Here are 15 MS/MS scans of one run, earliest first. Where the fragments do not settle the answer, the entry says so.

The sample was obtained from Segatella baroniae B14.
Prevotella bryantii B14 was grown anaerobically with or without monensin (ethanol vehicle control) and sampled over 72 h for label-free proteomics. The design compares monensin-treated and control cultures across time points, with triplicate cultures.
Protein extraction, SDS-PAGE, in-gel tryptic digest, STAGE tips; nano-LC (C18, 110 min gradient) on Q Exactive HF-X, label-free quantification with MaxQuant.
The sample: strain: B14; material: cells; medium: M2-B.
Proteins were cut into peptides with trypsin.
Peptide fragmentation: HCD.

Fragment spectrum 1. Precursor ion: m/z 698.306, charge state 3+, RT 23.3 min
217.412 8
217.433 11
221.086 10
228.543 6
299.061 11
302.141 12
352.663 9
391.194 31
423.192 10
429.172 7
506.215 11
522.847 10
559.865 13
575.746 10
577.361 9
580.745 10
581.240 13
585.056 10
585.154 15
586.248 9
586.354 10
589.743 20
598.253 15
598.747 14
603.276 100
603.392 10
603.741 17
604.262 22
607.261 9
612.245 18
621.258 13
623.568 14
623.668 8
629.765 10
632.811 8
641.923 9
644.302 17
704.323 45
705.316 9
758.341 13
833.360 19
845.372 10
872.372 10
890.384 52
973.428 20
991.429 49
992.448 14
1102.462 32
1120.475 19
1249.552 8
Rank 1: KN[Deamidated]GNTQNSQETGETPDSER, 0.75 or KNGN[Deamidated]TQNSQETGETPDSER, 0.15
Too few site-determining ions to place the modification firmly.
Ion assignments (top candidate): y5 603.28 | y8 890.38 | y9 991.43 | y6 704.32 | b10 1102.46 | y3 391.19 | b9 973.43 | y10 1120.48 | y7 833.36 | b6 644.30 | y16(3+) 598.25 | b7 758.34 | y5(2+) 302.14 | y4 506.22 | b8(2+) 423.19 | b8 845.37 | y8-H2O 872.37 | y5-NH3 586.25 | y6(2+) 352.66

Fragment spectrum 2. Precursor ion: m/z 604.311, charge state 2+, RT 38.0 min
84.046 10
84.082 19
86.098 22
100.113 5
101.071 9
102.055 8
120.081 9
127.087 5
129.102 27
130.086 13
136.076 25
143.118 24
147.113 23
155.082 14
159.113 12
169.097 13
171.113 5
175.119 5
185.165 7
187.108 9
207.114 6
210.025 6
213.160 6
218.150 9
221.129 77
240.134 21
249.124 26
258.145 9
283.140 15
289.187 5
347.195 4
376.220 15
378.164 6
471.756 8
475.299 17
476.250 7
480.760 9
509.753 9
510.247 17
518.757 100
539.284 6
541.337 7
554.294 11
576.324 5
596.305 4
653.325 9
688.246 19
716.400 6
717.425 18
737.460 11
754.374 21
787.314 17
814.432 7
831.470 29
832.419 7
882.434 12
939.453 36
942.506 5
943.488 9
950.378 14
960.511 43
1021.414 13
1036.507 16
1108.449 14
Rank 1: GLPGQTNYSAAK picked at isotope +1, 0.99
Mods: none
Calculated monoisotopic mass: 1205.6041 Da
Bond coverage: 10 of 11
Ion assignments: y10(2+) 518.76 | y9 939.45 | y1-H2O 129.10 | Imm-Y 136.08 | a2 143.12 | y1 147.11 | Imm-L/I 86.10 | y7 754.37 | y10-NH3(2+) 510.25 | y10 1036.51 | y4 376.22 | int(PGQ) 283.14 | y1-NH3 130.09 | y8 882.43 | b6 554.29 | Imm-Q 101.07 | y10-H2O(2+) 509.75 | y2 218.15 | y6 653.33 | y5 539.28 | y3 289.19 | b2 171.11

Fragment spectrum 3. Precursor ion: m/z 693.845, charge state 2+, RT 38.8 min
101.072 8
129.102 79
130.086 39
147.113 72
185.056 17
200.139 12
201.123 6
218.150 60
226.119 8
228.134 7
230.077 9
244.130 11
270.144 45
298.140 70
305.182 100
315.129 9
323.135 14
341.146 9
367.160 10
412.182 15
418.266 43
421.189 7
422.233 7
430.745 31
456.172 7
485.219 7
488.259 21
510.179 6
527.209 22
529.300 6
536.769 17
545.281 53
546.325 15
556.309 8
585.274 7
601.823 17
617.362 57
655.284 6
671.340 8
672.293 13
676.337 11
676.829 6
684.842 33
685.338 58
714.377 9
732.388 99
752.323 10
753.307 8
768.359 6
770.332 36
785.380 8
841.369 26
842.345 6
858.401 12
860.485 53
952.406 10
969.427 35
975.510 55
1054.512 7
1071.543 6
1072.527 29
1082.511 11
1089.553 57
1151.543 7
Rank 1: SD[Dehydrated]LNDKDAQLSAK, 0.50 or S[Dehydrated]DLNDKDAQLSAK, 0.35
Too few site-determining ions to place the modification firmly.
Ion assignments (top candidate): y3 305.18 | y7 732.39 | y1-H2O 129.10 | y1 147.11 | b3 298.14 | y2 218.15 | precursor-NH3(2+) 685.34 | y10 1089.55 | y6 617.36 | y9 975.51 | y8 860.49 | y10(2+) 545.28 | a3 270.14 | y4 418.27 | y1-NH3 130.09 | b7 770.33 | b9 969.43 | precursor-H2O(2+) 684.84 | y8(2+) 430.75 | y10-NH3 1072.53 | b8 841.37 | b5 527.21 | y9(2+) 488.26 | b2 185.06 | y10-NH3(2+) 536.77 | y11(2+) 601.82 | y5 546.33 | b4 412.18 | y2-H2O 200.14 | b10 1082.51 | int(DK) 244.13 | b9-NH3 952.41 | b7-H2O 752.32 | int(DAQ) 315.13 | y7-H2O 714.38 | int(ND) 230.08 | b7-NH3 753.31 | Imm-Q 101.07 | b9(2+) 485.22 | b8(2+) 421.19 | b11(2+) 585.27 | a10 1054.51 | int(LN) 228.13 | y8-NH3(2+) 422.23 | b11-H2O 1151.54 | y2-NH3 201.12 | y10-H2O 1071.54 | y5-NH3 529.30 | b5-NH3 510.18

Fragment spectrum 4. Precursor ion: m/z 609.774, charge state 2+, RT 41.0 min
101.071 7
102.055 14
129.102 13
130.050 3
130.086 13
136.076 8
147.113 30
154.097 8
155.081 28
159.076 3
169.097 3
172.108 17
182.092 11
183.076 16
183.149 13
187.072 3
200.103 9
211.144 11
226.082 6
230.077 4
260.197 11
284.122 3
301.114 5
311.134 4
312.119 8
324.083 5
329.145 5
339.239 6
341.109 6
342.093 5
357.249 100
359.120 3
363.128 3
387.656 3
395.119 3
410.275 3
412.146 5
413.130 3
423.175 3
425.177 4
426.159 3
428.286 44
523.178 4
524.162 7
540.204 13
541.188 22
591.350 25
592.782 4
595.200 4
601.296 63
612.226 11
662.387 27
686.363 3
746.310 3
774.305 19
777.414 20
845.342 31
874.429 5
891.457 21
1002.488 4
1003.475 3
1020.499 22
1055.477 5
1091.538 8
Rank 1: no reliable match

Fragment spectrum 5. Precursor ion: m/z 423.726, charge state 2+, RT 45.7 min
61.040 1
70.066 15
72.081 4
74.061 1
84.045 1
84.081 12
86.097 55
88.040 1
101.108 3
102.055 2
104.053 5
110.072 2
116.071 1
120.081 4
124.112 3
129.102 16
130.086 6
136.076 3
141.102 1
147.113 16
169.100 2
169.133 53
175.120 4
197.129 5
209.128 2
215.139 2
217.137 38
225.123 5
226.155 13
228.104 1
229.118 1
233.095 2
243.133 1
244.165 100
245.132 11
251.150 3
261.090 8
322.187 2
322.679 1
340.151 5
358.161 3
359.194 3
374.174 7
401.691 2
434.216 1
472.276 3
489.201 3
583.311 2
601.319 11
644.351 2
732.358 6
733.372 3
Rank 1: LMEIDPK picked at isotope +1, 0.99
Mods: none
Calculated monoisotopic mass: 844.4364 Da
Bond coverage: 6 of 6
Ion assignments: y2 244.17 | Imm-L/I 86.10 | a2 217.14 | y1-H2O 129.10 | y1 147.11 | Imm-P 70.07 | y2-H2O 226.16 | Imm-K-NH3 84.08 | b2 245.13 | y5 601.32 | int(ME) 261.09 | b3 374.17 | y6 732.36 | y1-NH3 130.09 | int(EID-H2O) 340.15 | Imm-M 104.05 | int(EI-H2O) 225.12 | y3 359.19 | int(MEID) 489.20 | y4 472.28 | Imm-K 101.11 | int(EID) 358.16 | int(ME-CO) 233.10 | int(EI-CO) 215.14 | Imm-E 102.06 | y5-H2O 583.31 | int(ID) 229.12 | Imm-E-H2O 84.05 | Imm-D 88.04 | int(EI) 243.13

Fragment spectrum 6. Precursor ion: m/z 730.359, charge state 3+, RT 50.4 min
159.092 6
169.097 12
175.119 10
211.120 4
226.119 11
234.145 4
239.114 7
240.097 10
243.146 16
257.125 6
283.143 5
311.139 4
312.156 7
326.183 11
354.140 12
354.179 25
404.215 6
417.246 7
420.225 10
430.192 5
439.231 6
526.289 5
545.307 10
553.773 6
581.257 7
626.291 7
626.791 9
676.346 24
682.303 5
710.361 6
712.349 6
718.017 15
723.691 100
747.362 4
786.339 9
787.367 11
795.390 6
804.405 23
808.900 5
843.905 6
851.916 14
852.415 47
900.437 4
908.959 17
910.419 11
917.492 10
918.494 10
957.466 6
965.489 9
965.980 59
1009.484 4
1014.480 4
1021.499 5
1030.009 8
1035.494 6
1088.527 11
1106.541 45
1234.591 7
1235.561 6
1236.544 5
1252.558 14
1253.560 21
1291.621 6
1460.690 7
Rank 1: QQNISRPEGGSDIQMQLER picked at isotope +3, 0.50 or QQN[Deamidated]ISRPEGGSDIQMQLER picked at isotope +2, 0.35
The extra dalton could be deamidation or an isotope peak.
Ion assignments (top candidate): precursor-NH3(3+) 723.69 | y15(2+) 13C 852.42 | y5 676.35 | y6 804.41 | b12-NH3 13C 1253.56 | b12-NH3 1252.56 | y15(2+) 851.92 | b3-NH3 354.14 | b2-NH3 240.10 | y7 13C 918.49 | y1 175.12 | y4 545.31 | y7 917.49 | b12-H2O(2+) 13C 626.79 | b2-H2O 239.11 | y3 417.25 | b12-H2O(2+) 626.29 | b6-NH3 710.36 | b7-NH3(2+) 404.22 | b2 257.13 | b14-NH3(2+) 747.36

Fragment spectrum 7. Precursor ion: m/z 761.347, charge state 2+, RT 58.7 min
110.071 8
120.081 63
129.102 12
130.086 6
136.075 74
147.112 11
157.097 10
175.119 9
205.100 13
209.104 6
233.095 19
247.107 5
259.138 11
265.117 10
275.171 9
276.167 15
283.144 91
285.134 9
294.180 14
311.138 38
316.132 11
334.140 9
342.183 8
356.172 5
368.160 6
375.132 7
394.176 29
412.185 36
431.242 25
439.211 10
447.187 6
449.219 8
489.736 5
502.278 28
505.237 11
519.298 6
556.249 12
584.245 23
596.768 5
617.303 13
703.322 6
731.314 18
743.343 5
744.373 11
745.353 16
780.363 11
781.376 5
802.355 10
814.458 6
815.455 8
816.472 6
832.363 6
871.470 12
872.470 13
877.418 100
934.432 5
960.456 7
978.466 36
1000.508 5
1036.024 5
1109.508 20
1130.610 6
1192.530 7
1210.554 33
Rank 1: FYTMTPYDAHFK picked at isotope +1, 0.99
Mods: none
Calculated monoisotopic mass: 1519.6806 Da
Bond coverage: 10 of 11
Ion assignments: y7 877.42 | a2 283.14 | Imm-Y 136.08 | Imm-F 120.08 | b2 311.14 | y8 978.47 | b3 412.19 | y10 1210.55 | b3-H2O 394.18 | y4 502.28 | y3 431.24 | int(PYDAH) 584.25 | y9 1109.51 | int(TM) 233.10 | int(PYDAHF) 731.31 | y2 294.18 | y5 617.30 | int(TM-CO) 205.10 | y1-H2O 129.10 | y1 147.11 | y6 780.36 | int(TMT-H2O) 316.13 | int(YT) 265.12 | y7(2+) 439.21 | int(HF) 285.13 | int(TMT) 334.14 | Imm-H 110.07 | y8-H2O 960.46 | int(AH) 209.10 | y1-NH3 130.09 | int(PYDA) 447.19 | int(YT-H2O) 247.11 | y8(2+) 489.74 | int(AHF) 356.17

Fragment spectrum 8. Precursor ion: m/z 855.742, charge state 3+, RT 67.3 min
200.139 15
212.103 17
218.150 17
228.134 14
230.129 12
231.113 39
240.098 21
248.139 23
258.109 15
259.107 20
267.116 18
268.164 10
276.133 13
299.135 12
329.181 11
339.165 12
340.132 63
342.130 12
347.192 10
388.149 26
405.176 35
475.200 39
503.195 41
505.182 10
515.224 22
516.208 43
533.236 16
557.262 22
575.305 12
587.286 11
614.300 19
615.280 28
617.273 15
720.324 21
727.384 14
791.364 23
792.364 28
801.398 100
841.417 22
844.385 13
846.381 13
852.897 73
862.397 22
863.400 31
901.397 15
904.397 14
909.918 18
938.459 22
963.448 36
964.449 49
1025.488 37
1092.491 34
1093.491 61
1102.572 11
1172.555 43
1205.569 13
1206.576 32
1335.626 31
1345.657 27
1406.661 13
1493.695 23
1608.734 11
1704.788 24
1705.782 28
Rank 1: QFEQVLNPNSAYFSHPELDEAK picked at isotope +2, 0.99
Mods: none
Calculated monoisotopic mass: 2562.2027 Da
Bond coverage: 15 of 21
Ion assignments: y7 801.40 | y15(2+) 852.90 | y10 1172.56 | b4-NH3 516.21 | y9 1025.49 | b3 405.18 | y11 1335.63 | b5-NH3 615.28 | y15 13C 1705.78 | b3-NH3 388.15 | y15 1704.79 | a2 248.14 | y13 1493.70 | b4-H2O 515.22 | b7-H2O 841.42 | y8 938.46 | int(EQ-H2O) 240.10 | b2-NH3 259.11 | b5-H2O 614.30 | y16(2+) 909.92 | y2 218.15 | int(NP) 212.10 | b4 533.24 | y2-H2O 200.14 | y16-NH3(2+) 901.40 | int(EQ) 258.11 | b6-H2O 727.38 | int(QV) 228.13 | y12 1406.66 | y15-NH3(2+) 844.39 | b2 276.13 | y5 575.31 | int(PNS) 299.14 | b14-NH3 1608.73 | y3-H2O 329.18 | y3 347.19

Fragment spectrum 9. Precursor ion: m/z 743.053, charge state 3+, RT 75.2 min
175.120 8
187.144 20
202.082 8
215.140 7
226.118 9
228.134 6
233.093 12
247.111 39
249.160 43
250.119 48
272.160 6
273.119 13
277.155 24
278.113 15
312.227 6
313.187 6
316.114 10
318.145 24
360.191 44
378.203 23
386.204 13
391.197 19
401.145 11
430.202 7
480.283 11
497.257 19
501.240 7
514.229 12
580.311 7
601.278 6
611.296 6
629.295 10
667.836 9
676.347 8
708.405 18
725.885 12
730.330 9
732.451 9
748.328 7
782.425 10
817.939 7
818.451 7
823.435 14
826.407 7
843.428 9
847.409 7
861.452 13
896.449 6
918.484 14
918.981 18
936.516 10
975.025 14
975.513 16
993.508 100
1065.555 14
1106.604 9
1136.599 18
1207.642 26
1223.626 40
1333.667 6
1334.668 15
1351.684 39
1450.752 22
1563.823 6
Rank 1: NYLNSALVQSAEIDKYIER picked at isotope +1, 0.98
Mods: none
Calculated monoisotopic mass: 2225.1328 Da
Bond coverage: 15 of 18
Ion assignments: a2 250.12 | y10 1223.63 | y11 1351.68 | y12 1450.75 | b3 391.20 | y9 1136.60 | y5 708.41 | y16(2+) 13C 918.98 | y11-NH3 1334.67 | b2 278.11 | y16(2+) 918.48 | y6 823.44 | y8 1065.56 | y17(2+) 975.03 | int(LNSA) 386.20 | int(NSA) 273.12 | y15(2+) 861.45 | y12(2+) 725.89 | y13(2+) 782.43 | y7 936.52 | y11-NH3(2+) 667.84 | y11(2+) 676.35 | y1 175.12 | y4 580.31 | y14(2+) 817.94 | y11-H2O 1333.67 | y13 1563.82 | int(SAL) 272.16 | b16-H2O(2+) 896.45

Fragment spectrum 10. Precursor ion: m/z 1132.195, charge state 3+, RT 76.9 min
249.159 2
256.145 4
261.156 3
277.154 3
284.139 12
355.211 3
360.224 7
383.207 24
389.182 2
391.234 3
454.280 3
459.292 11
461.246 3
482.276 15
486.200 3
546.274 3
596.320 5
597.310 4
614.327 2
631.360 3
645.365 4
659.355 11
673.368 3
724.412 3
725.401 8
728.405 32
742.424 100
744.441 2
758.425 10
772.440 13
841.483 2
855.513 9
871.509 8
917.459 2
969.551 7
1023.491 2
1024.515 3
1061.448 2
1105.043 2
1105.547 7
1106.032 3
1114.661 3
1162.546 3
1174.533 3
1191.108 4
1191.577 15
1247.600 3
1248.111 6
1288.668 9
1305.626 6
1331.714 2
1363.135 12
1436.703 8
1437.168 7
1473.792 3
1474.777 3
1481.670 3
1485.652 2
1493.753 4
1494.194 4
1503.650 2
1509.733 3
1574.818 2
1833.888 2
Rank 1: GFTTNFDDLGDYN[Deamidated]VEETGKGFDQIPGLASQR picked at isotope +2, 0.90
Mods: deamidation on N13
Calculated monoisotopic mass: 3391.5481 Da
Bond coverage: 13 of 30
Ion assignments: y7 728.41 | y22(2+) 1191.58 | y25(2+) 1363.14 | y12 1288.67 | y20(2+) 1105.55 | y9 969.55 | y23(2+) 1248.11 | y24(2+) 1305.63 | y6 631.36 | y14 1473.79 | y4 461.25 | y8 841.48 | y15 1574.82 | b4-H2O 389.18 | y6-NH3 614.33

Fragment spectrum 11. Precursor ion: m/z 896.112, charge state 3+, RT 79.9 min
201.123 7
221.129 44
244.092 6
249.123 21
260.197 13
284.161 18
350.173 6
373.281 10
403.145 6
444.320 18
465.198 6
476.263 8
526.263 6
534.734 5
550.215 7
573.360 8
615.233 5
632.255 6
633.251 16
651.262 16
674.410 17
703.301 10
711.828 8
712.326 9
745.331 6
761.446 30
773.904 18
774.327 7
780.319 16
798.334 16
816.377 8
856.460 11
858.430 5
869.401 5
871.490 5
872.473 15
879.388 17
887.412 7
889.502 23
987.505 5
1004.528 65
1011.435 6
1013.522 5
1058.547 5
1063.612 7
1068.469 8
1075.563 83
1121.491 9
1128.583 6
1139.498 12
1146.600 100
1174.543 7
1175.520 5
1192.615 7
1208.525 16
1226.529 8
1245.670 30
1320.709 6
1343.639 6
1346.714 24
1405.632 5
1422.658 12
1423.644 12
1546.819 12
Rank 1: TFTDGEFVNGASLTVAADQSTEALLK picked at isotope +1, 0.99
Mods: none
Calculated monoisotopic mass: 2684.3181 Da
Bond coverage: 21 of 25
Ion assignments: y11 1146.60 | y10 1075.56 | y9 1004.53 | a2 221.13 | y7 761.45 | y12 1245.67 | y13 1346.71 | y8 889.50 | b2 249.12 | y4 444.32 | b8-H2O 879.39 | y6 674.41 | b7-H2O 780.32 | b6-H2O 633.25 | b7 798.33 | b6 651.26 | b12-H2O 1208.53 | y8-NH3 872.47 | y2 260.20 | b14-H2O 1422.66 | b14-NH3 1423.64 | y15 1546.82 | b11 1139.50 | y3 373.28 | b11-H2O 1121.49 | y5 573.36 | b12 1226.53 | b10 1068.47 | int(SL) 201.12 | int(DQ) 244.09 | y11-H2O 1128.58 | b3 350.17 | int(TDGE) 403.15 | b4 465.20 | b9 1011.44 | y8-H2O 871.49 | y9-NH3 987.51 | y10-NH3 1058.55

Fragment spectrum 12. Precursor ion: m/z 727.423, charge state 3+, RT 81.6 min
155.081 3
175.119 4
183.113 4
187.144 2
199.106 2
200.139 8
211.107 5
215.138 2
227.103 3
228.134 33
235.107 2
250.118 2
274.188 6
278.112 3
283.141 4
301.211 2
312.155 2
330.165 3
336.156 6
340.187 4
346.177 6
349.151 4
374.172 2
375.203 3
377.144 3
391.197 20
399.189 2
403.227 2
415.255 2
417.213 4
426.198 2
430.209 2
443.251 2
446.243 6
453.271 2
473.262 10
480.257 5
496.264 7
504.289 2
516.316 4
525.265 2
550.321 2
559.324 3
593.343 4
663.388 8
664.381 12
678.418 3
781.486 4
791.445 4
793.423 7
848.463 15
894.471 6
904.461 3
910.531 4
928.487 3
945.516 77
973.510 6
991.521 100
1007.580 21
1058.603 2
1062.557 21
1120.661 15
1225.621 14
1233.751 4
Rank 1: LTDLKPLPEIIPGQFLEVR picked at isotope +2, 0.99
Mods: none
Calculated monoisotopic mass: 2177.2460 Da
Bond coverage: 14 of 18
Ion assignments: y8 945.52 | b9 1007.58 | b10 1120.66 | y7 848.46 | y8(2+) 473.26 | y5 663.39 | y2 274.19 | int(GQFL) 446.24 | int(PGQ) 283.14 | b7 781.49 | int(LPE) 340.19 | y1 175.12 | y6 791.45 | y4 516.32 | b11 1233.75 | b3 330.17 | y8-NH3 928.49 | y9 1058.60 | b2 215.14 | b4 443.25 | int(PLPEI) 550.32 | a2 187.14 | a4 415.26 | b9(2+) 504.29 | int(LPEI) 453.27 | y3 403.23 | int(PGQF) 430.21 | b3-H2O 312.16

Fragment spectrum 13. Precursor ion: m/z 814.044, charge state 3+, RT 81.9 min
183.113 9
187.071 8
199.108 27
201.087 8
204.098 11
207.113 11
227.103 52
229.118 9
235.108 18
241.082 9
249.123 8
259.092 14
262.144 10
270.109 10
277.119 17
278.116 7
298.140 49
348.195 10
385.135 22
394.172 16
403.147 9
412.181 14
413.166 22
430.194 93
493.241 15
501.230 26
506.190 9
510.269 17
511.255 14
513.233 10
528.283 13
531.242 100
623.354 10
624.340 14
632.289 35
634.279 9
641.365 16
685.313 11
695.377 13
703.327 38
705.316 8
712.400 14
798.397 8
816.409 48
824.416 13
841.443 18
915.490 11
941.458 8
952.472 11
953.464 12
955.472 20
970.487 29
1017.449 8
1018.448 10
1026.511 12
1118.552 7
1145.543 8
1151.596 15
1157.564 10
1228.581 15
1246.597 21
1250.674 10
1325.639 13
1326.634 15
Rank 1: YALYNFNMFENDVIATPGDDK picked at isotope +3, 0.90 or YALYNFNMFEN[Deamidated]DVIATPGDDK picked at isotope +2, 0.10
The extra dalton could be deamidation or an isotope peak.
Mods: none
Calculated monoisotopic mass: 2436.0944 Da
Bond coverage: 10 of 20
Ion assignments (top candidate): y5 531.24 | y8 816.41 | y7 703.33 | y6 632.29 | int(PGDD) 385.14 | b2 235.11 | b4-H2O 493.24 | b4 511.26 | y7-H2O 685.31 | a2 207.11 | y9 915.49 | int(PGD) 270.11 | b8 13C 1018.45 | y2 262.14 | b3 348.20 | y5-H2O 513.23 | int(FEND) 506.19 | y8-H2O 798.40 | b8 1017.45

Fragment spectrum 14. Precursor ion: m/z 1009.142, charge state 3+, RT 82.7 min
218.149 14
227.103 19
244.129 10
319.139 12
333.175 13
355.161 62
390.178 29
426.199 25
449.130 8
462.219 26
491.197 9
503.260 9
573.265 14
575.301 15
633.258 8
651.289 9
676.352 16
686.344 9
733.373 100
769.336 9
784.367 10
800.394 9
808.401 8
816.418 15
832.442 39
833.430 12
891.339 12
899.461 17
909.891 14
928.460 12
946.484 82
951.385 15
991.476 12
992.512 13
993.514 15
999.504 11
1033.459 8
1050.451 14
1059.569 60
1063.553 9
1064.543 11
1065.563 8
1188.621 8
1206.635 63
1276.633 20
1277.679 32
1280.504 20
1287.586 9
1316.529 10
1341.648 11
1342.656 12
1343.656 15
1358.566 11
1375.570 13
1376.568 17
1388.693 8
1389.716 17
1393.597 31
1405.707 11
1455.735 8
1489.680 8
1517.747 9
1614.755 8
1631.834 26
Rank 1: GFNAIM[Oxidation]DGEVDDLPEQAFLNVGTIEDAK picked at isotope +1, 0.99
Mods: oxidation on M6
Calculated monoisotopic mass: 3023.4070 Da
Bond coverage: 18 of 27
Ion assignments: y7 733.37 | y9 946.48 | y11 1206.64 | int(PEQ) 355.16 | y10 1059.57 | y8 832.44 | y12 1277.68 | b13 1393.60 | b4 390.18 | y15 1631.83 | y4 462.22 | int(PEQA) 426.20 | b12 1280.50 | int(PE) 227.10 | b13-NH3 1376.57 | y6 676.35 | y5 575.30 | y15(2+) 816.42 | b9 951.39 | int(PEQAF) 573.27 | y2 218.15 | b10 1050.45 | b13-H2O 1375.57 | y3 333.18 | b3 319.14 | y14-NH3 1517.75 | b5 503.26 | y13-NH3 1388.69 | int(M[Oxidation]DGE) 449.13 | y11-H2O 1188.62

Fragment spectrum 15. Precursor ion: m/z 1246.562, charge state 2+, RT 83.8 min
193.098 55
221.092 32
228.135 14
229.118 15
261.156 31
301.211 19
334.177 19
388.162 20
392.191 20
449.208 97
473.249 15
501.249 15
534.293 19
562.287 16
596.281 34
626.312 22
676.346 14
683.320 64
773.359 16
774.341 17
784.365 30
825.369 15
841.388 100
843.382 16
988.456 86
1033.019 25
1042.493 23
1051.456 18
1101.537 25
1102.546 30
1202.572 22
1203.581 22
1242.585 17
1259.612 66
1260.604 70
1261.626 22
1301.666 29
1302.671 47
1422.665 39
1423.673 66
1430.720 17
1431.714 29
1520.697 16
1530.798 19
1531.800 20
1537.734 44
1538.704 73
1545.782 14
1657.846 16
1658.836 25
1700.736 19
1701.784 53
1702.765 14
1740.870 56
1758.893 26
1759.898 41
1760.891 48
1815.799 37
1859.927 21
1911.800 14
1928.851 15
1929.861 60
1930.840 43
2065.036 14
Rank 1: GYLDINN[Deamidated]YDYGTLFGTSFGMNK picked at isotope +1, 0.65 or GYLDIN[Deamidated]NYDYGTLFGTSFGMNK picked at isotope +1, 0.15 or GYLDINNYDYGTLFGTSFGMNK picked at isotope +2, 0.05
The extra dalton could be deamidation or an isotope peak.
Ion assignments (top candidate): y8 841.39 | b4 449.21 | y9 988.46 | y12 1259.61 | y13 13C 1423.67 | y6 683.32 | y17 1929.86 | a2 193.10 | y13 1422.67 | y16 1815.80 | y5 596.28 | b2 221.09 | y2 261.16 | y7 784.37 | y10 13C 1102.55 | y10 1101.54 | y11 13C 1203.58 | y11 1202.57 | y3 392.19 | b3 334.18 | a5 534.29 | y12-NH3 1242.59 | b7-NH3 774.34 | b5 562.29 | int(LD) 229.12 | y17-H2O 1911.80 | int(IN) 228.14